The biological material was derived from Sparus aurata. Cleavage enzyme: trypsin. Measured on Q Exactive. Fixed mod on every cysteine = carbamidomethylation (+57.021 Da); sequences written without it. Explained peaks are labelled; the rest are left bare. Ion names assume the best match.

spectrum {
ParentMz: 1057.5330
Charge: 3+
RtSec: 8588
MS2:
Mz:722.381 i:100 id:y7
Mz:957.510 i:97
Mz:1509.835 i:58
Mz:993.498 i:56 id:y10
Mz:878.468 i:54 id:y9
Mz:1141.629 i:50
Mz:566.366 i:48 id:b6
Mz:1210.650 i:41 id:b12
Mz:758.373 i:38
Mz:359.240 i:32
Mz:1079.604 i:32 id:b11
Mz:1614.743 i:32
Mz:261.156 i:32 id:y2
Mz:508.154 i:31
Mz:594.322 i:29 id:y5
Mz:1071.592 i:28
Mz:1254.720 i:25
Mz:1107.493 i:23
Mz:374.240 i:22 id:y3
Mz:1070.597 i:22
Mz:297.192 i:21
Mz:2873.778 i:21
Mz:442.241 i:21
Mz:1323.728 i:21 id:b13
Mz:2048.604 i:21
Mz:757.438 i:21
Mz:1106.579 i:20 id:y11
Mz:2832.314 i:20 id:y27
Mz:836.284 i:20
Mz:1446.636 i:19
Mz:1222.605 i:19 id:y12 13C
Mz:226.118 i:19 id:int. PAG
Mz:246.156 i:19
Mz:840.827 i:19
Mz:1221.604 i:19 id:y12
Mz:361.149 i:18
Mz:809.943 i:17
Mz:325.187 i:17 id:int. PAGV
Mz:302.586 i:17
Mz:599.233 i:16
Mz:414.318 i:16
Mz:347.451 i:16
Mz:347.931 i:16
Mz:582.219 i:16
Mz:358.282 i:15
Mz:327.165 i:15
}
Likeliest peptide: KLPAGVPSSLEMLYADYNDIDGVGAGYLNK (confidence 0.90)
PTMs: none
Calculated monoisotopic mass: 3169.5642 Da
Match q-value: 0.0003
Taxon: Sparus aurata
Order taken from the database: K1-P3, A4-V6, P7-E11, Y14-N18, G22-V23, G24-A25, G26-Y27, N29-K30